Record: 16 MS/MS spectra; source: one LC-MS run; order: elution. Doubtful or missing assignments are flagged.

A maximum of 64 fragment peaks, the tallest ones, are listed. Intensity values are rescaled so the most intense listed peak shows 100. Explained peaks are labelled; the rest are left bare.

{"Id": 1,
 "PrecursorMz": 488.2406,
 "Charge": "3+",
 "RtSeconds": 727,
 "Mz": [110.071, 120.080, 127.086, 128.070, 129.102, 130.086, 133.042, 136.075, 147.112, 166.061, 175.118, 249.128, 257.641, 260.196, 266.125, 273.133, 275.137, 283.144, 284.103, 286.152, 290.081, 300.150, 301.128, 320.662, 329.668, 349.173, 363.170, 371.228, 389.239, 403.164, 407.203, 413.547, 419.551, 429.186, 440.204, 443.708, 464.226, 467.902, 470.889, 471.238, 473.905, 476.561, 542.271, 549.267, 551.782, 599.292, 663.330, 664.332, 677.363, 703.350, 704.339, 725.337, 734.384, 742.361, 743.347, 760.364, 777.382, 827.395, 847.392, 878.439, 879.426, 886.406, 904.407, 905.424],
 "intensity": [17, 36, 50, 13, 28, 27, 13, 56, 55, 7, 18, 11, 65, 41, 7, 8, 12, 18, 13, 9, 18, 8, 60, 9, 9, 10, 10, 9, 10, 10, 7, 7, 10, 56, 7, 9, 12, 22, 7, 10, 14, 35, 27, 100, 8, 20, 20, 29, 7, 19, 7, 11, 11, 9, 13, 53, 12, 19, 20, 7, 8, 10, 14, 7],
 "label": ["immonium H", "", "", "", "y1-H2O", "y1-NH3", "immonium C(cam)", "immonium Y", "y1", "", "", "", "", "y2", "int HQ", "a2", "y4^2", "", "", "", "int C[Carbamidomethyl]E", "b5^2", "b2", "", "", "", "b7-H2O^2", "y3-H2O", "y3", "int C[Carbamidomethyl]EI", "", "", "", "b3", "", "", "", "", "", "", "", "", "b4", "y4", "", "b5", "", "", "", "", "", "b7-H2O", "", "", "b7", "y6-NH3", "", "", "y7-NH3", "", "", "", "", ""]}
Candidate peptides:
1. YHQIGSGK[Carbamyl]C[Carbamidomethyl]EIK - 0.90
Modified residues: carbamylation on K8 and carbamidomethylation on C9 | Cleavages seen: 9 of 11 | Protein match: Heterogeneous nuclear ribonucleoprotein D-like (HNRNPDL, O14979) | Organism: Homo sapiens | Neutral mass: 1461.700 Da

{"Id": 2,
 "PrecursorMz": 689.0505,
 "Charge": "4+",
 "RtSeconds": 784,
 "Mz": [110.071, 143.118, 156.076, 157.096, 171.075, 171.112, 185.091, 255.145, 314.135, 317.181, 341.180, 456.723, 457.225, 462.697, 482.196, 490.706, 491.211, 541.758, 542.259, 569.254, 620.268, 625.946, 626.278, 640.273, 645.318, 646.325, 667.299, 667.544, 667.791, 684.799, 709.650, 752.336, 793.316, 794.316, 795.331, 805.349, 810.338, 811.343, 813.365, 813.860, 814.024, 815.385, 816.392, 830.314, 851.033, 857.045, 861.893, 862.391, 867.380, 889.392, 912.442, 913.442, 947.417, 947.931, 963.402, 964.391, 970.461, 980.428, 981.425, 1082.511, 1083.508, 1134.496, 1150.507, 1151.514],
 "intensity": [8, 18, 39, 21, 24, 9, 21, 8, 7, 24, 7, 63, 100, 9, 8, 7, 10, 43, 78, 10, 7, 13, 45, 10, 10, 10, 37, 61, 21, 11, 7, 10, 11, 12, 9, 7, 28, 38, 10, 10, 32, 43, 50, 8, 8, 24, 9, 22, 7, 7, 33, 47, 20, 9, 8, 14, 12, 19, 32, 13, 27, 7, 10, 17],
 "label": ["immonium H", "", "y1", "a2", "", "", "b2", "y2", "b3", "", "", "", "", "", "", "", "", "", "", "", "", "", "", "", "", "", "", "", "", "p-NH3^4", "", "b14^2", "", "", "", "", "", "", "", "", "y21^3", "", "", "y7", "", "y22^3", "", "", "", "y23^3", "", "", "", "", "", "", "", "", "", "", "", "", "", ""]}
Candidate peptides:
1. SPEGEQEDRPGLHAYEKEDSDEVH - 0.80
2. something unlisted - 0.20
Neutral mass: 2752.173 Da

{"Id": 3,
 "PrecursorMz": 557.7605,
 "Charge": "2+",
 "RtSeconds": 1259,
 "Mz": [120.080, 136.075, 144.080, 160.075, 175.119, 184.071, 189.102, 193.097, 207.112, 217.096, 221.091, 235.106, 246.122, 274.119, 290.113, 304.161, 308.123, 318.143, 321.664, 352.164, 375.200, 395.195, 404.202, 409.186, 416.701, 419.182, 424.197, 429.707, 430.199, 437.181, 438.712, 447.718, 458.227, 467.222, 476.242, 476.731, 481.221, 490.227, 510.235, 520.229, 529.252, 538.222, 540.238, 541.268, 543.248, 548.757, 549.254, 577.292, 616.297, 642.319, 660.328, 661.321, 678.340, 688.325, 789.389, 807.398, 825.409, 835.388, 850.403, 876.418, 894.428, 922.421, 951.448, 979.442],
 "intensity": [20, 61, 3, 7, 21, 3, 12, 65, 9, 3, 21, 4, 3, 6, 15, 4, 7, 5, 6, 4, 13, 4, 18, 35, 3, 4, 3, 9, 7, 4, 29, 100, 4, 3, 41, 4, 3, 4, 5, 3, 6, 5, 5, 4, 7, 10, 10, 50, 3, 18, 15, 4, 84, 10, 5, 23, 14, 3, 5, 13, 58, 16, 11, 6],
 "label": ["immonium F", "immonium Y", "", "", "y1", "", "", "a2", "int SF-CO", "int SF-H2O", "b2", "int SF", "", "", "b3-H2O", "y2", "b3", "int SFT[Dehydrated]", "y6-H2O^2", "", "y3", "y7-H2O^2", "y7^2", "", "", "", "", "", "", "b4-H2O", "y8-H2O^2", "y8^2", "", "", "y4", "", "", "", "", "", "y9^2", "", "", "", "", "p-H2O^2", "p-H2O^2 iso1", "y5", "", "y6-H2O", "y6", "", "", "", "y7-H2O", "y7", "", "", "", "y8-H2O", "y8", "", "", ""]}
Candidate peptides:
1. GYSFT[Dehydrated]TTAER - 0.80
2. something unlisted - 0.20
Neutral mass: 1113.506 Da

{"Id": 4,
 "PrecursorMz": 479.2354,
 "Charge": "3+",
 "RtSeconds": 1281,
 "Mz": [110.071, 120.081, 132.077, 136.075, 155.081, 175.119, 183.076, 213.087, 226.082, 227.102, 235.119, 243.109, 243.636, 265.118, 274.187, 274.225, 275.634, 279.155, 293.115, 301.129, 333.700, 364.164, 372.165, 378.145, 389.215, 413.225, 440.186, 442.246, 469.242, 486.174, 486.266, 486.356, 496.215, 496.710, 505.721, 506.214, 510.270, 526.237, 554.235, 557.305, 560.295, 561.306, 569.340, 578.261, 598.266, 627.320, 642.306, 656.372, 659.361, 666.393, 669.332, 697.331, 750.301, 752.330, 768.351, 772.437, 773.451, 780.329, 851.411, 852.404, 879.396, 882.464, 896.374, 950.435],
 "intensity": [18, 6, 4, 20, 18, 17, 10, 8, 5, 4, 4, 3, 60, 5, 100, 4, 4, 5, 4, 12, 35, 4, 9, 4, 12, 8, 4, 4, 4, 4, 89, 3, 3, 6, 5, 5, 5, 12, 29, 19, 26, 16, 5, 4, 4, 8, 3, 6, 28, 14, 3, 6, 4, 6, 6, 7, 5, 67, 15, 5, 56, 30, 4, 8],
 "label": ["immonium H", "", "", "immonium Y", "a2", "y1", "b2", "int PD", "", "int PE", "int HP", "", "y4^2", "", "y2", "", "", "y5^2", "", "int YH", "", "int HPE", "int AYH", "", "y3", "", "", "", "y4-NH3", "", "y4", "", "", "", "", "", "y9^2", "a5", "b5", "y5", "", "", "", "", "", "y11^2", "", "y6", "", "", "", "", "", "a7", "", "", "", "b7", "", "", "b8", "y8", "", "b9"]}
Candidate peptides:
1. [Glu->pyro-Glu]-EAAYHPEVAPDVR - 0.75
2. something unlisted - 0.25
Neutral mass: 1434.684 Da

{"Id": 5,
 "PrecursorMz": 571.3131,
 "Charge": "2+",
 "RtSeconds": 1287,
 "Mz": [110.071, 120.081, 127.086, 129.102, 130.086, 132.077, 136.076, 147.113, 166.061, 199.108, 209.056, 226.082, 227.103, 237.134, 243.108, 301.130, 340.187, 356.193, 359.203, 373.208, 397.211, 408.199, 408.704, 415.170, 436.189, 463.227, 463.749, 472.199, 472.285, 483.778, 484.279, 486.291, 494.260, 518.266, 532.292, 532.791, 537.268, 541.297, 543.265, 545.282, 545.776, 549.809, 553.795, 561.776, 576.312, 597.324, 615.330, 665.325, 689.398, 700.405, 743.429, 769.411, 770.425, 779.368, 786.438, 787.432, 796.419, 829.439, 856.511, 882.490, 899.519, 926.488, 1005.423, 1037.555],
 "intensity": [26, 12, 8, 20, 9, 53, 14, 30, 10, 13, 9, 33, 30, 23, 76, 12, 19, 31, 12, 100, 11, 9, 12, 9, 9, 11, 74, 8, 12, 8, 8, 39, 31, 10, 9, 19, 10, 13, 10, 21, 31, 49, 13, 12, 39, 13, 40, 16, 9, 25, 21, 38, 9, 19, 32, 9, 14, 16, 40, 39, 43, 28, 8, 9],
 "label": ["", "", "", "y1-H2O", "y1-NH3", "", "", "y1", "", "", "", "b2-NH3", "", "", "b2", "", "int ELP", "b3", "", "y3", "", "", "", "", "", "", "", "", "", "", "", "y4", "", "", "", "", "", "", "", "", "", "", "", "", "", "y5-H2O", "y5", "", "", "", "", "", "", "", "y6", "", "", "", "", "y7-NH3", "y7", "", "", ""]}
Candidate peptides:
1. NQLK[Carbamyl]ELPEK - 0.90
Modified residues: carbamylation on K4 | Cleavages seen: 6 of 8 | Protein match: Decorin (DCN, P07585) | Organism: Homo sapiens | Neutral mass: 1140.612 Da

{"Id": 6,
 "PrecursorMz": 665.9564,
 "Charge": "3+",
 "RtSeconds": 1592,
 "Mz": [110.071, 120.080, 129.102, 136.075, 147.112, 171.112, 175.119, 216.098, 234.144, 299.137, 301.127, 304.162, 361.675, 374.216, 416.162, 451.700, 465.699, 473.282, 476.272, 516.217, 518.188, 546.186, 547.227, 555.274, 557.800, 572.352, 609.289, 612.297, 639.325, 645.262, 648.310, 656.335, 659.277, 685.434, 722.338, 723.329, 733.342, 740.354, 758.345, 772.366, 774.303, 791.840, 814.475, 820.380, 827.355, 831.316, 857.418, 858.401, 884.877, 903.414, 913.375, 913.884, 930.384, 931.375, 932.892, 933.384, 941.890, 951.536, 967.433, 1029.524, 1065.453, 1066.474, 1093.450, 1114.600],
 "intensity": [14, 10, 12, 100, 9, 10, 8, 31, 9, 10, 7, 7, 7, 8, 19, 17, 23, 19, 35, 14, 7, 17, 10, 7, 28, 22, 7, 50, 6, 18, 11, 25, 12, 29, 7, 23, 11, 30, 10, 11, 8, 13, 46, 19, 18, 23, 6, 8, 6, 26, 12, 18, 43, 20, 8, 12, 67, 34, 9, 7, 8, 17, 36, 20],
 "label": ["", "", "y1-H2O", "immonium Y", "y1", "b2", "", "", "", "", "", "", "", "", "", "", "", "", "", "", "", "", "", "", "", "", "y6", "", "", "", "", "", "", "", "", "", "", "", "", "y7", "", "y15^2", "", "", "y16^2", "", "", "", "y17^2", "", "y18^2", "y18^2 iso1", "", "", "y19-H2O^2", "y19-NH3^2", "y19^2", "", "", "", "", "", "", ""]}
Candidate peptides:
1. IGGDAGTSLNSNDYGYGGQK + a sodium ion in place of a proton (+21.982 Da) (site open) - 0.40
2. something unlisted - 0.60
Neutral mass: 1994.847 Da

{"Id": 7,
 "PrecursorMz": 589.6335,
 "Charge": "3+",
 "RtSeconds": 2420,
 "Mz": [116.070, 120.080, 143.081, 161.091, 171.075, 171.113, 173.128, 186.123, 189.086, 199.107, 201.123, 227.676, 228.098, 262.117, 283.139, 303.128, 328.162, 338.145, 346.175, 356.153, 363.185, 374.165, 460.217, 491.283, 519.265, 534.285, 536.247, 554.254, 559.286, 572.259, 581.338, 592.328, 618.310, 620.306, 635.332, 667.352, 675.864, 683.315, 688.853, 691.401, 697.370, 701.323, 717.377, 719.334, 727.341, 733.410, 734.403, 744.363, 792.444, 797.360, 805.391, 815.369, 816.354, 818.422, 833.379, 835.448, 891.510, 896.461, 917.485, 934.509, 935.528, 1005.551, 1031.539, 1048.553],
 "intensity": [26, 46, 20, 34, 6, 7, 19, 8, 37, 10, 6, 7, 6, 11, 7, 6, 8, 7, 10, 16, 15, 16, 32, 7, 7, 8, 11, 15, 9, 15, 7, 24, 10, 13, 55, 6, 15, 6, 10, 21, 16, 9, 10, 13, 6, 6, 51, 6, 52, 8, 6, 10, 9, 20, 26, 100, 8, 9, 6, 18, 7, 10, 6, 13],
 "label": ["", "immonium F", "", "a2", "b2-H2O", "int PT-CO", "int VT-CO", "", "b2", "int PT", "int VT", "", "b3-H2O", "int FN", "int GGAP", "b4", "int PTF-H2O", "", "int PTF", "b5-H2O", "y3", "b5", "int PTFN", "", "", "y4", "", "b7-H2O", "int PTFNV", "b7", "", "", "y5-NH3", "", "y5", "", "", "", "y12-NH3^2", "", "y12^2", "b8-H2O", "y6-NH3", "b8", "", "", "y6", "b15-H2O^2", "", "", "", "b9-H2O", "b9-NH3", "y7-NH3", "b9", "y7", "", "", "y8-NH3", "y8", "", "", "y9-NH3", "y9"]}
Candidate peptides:
1. STGGAPTFNVTVTK[Carbamyl]TDK - 0.90
Modified residues: carbamylation on K14 | Cleavages seen: 11 of 16 | Protein match: Profilin-1 (PFN1, P07737) | Organism: Homo sapiens | Neutral mass: 1765.879 Da

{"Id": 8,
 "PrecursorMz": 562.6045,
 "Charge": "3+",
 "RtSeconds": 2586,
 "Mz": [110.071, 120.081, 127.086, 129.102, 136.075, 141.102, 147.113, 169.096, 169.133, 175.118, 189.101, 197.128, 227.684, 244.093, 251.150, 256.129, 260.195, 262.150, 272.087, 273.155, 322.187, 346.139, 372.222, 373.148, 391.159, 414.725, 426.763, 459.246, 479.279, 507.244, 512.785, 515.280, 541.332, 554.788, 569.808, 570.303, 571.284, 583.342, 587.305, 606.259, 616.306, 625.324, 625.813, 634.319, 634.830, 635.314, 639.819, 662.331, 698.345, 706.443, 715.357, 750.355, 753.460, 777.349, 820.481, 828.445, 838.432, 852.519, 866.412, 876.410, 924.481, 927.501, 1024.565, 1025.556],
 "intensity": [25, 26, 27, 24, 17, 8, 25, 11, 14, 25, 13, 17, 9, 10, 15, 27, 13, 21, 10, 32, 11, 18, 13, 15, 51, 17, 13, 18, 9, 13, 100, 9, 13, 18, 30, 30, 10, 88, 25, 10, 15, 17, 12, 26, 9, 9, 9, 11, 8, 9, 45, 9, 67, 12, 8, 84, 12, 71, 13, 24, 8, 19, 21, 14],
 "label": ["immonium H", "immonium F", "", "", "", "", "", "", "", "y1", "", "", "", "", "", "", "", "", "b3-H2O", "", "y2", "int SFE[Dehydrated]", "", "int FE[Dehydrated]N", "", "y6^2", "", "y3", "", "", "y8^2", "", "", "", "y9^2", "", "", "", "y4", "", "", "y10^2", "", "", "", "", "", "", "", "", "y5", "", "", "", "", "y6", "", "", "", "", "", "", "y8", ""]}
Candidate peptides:
1. SDSFE[Dehydrated]NPVLQQHFR - 0.50
2. SD[Dehydrated]SFENPVLQQHFR - 0.15
3. S[Dehydrated]DSFENPVLQQHFR - 0.10
4. SDS[Dehydrated]FENPVLQQHFR - 0.10
Localization is not certain.
Protein match: X-ray repair cross-complementing protein 6 (XRCC6, P12956) | Organism: Homo sapiens | Neutral mass: 1684.792 Da

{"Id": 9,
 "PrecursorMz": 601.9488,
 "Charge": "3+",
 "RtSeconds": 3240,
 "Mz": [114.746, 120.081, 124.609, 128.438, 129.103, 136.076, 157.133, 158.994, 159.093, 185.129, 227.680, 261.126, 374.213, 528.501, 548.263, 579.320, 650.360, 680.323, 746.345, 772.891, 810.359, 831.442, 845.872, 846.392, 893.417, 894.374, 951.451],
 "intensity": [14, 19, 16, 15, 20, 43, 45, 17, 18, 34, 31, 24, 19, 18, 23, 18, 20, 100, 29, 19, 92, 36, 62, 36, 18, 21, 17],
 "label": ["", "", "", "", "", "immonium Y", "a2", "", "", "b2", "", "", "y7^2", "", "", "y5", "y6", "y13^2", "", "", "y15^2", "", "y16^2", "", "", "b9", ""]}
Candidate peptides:
1. LAEMPADSGYPAYLGAR with a sodium ion in place of a proton (+21.982 Da); the site is not settled - 0.40
2. something unlisted - 0.60
Neutral mass: 1802.825 Da

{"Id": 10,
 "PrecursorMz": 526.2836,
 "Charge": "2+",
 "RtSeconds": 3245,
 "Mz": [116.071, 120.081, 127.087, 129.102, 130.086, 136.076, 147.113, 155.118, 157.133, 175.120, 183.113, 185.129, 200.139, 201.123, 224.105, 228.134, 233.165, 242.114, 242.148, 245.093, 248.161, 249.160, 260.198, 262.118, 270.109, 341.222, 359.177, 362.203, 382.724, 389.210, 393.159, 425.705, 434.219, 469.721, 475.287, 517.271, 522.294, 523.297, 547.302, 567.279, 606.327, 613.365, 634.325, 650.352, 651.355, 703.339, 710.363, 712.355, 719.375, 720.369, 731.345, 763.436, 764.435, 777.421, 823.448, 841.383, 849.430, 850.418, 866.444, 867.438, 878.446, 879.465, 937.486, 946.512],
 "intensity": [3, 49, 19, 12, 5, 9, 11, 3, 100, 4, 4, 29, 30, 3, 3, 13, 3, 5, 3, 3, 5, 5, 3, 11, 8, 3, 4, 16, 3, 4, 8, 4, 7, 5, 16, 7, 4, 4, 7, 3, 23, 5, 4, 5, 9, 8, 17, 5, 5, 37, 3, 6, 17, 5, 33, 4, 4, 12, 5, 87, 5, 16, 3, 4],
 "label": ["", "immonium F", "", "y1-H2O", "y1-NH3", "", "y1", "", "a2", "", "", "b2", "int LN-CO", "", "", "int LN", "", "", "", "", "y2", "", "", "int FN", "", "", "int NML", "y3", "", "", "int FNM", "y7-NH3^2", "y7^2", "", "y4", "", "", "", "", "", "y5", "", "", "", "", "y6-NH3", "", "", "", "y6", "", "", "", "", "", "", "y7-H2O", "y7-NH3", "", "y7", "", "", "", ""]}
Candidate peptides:
1. AIFNMLNTK - 0.99
Modified residues: none | Cleavages seen: 7 of 8 | Protein match: Caspase-1 (CASP1, P29466) | Organism: Homo sapiens | Neutral mass: 1050.553 Da

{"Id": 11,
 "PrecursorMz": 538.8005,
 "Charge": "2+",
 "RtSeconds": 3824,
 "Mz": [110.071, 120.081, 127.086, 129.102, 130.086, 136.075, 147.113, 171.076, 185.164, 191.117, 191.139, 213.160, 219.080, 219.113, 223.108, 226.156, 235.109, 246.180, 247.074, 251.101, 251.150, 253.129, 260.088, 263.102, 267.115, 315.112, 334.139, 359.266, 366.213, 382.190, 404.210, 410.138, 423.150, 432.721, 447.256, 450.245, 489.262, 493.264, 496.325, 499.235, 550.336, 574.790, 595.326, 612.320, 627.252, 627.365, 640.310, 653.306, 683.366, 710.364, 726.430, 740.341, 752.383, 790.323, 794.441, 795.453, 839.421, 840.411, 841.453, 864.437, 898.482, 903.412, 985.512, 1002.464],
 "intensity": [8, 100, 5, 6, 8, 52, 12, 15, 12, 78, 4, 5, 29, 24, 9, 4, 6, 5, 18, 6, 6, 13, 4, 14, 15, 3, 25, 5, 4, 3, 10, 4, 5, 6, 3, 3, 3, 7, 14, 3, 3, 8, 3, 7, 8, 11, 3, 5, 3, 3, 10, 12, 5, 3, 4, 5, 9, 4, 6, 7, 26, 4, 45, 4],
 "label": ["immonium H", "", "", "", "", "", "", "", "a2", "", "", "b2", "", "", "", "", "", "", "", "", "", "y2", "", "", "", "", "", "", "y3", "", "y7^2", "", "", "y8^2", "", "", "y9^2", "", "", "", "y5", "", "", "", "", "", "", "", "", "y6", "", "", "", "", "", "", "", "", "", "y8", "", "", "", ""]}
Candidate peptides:
1. VLGPC[Carbamidomethyl]ALLPH - 0.90
Modified residues: carbamidomethylation on C5 | Cleavages seen: 7 of 9 | Protein match: NADH dehydrogenase [ubiquinone] 1 alpha subcomplex assembly factor 3 (NDUFAF3, Q9BU61) | Organism: Homo sapiens | Neutral mass: 1075.586 Da

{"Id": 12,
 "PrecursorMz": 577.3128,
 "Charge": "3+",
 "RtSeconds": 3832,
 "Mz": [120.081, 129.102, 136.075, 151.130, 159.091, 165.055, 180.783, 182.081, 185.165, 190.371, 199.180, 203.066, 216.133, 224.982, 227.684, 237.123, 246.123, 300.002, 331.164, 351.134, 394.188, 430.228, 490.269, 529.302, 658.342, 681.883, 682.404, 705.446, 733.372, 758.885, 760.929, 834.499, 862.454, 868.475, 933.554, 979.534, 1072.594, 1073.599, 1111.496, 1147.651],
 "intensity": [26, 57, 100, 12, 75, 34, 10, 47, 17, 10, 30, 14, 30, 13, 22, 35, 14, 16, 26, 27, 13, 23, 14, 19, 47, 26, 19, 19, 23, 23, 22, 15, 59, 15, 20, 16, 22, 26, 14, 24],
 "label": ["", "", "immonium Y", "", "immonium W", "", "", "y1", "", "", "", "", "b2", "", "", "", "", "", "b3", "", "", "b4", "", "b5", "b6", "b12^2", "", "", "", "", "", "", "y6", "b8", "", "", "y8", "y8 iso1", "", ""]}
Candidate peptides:
1. SKDVVEPLLRPQWY - 0.99
Modified residues: none | Cleavages seen: 8 of 13 | Protein match: Valine--tRNA ligase (VARS1, P26640) | Organism: Homo sapiens | Neutral mass: 1728.917 Da

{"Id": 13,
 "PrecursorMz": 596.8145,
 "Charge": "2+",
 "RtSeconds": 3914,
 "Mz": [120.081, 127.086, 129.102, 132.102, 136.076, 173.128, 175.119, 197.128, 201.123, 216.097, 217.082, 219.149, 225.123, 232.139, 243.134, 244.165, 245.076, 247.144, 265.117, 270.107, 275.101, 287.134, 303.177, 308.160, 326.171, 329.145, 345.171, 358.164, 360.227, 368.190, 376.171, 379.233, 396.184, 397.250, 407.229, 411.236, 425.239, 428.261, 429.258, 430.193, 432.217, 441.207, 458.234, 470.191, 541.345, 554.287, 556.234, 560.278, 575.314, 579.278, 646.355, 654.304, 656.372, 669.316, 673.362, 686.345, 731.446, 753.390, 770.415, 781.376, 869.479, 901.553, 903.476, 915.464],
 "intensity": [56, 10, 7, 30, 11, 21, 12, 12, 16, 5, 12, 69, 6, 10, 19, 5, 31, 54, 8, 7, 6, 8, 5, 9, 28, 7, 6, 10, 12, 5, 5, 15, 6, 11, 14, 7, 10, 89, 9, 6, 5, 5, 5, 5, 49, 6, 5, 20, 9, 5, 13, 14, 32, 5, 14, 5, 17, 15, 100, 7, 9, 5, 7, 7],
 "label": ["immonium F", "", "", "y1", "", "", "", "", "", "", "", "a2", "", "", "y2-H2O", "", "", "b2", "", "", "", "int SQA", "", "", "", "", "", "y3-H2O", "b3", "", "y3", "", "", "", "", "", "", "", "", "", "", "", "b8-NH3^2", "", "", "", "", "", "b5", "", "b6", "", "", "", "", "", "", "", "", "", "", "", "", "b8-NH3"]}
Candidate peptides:
1. FVLSQAK[Carbamyl]DEL - 0.90
Modified residues: carbamylation on K7 | Cleavages seen: 6 of 9 | Protein match: Thioredoxin domain-containing protein 5 (TXNDC5, Q8NBS9) | Organism: Homo sapiens | Neutral mass: 1191.614 Da

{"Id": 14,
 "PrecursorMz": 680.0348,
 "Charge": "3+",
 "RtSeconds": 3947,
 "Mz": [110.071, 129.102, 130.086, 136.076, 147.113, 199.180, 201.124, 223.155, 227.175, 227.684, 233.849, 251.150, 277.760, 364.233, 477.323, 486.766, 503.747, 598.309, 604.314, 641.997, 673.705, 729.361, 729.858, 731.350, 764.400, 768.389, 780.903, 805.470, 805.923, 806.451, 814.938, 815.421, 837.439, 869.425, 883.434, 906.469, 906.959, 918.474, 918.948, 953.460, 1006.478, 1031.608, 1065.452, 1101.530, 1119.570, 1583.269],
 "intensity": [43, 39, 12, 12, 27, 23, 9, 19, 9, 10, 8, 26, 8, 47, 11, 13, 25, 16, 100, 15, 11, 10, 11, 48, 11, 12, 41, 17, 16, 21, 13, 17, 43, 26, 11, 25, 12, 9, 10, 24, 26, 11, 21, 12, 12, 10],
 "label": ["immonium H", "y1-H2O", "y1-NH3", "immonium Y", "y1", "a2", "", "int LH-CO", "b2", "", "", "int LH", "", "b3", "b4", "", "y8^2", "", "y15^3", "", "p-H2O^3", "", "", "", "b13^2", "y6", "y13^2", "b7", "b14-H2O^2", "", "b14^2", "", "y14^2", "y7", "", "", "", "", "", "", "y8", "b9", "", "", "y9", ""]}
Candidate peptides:
1. LLHIAQELLHTEETYVK via the M+1 peak - 0.99
Modified residues: none | Cleavages seen: 11 of 16 | Protein match: FYVE, RhoGEF and PH domain-containing protein 3 (FGD3, Q5JSP0) | Organism: Homo sapiens | Neutral mass: 2037.083 Da (M+1 peak)

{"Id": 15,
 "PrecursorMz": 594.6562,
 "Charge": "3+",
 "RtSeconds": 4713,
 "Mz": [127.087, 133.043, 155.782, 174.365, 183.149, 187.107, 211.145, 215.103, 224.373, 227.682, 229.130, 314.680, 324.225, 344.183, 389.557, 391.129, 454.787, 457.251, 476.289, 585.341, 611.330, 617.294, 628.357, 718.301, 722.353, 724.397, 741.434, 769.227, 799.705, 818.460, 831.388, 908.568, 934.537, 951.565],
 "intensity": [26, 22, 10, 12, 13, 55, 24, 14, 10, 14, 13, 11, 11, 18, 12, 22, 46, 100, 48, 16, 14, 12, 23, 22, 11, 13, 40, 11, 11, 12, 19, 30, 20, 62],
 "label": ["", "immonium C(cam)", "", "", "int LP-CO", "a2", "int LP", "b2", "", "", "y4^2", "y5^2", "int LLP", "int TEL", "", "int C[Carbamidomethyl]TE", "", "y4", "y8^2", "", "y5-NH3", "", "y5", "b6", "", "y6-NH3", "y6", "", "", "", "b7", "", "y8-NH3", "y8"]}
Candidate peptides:
1. DVC[Carbamidomethyl]TELLPLIK[Carbamyl]PQGR - 0.40
2. something unlisted - 0.60
Neutral mass: 1780.947 Da

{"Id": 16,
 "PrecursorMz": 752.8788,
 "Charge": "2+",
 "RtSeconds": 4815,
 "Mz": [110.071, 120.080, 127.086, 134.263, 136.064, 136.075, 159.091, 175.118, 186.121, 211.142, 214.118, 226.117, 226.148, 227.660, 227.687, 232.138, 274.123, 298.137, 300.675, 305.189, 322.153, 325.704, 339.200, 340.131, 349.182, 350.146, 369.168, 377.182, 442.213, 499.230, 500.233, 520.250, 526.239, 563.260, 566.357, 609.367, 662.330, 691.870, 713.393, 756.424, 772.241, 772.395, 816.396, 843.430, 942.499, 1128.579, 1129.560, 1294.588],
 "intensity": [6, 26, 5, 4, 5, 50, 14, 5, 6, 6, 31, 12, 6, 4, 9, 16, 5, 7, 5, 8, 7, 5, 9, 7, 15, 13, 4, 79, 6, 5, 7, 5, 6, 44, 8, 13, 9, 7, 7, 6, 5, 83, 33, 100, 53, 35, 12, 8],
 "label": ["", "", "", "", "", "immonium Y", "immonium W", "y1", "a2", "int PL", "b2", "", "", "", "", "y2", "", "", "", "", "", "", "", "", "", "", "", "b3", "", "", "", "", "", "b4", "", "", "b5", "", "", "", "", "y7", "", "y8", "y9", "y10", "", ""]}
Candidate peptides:
1. [Carbamyl]-GLYWVAPLNTDGR - 0.85
2. something unlisted - 0.15
Modified residues: carbamylation on the N-terminus | Cleavages seen: 7 of 12 | Protein match: Olfactomedin-4 (OLFM4, Q6UX06) | Organism: Homo sapiens | Neutral mass: 1503.743 Da

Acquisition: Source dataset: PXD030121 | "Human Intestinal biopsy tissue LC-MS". Sample organism: Homo sapiens. Conditions of this sample: material: colon biopsy tissue; clinical group: severe ulcerative colitis; treatment: none (no infliximab history). The digest was prepared with trypsin. Tandem mass spectra were obtained on Orbitrap Exploris 480 by means of HCD fragmentation.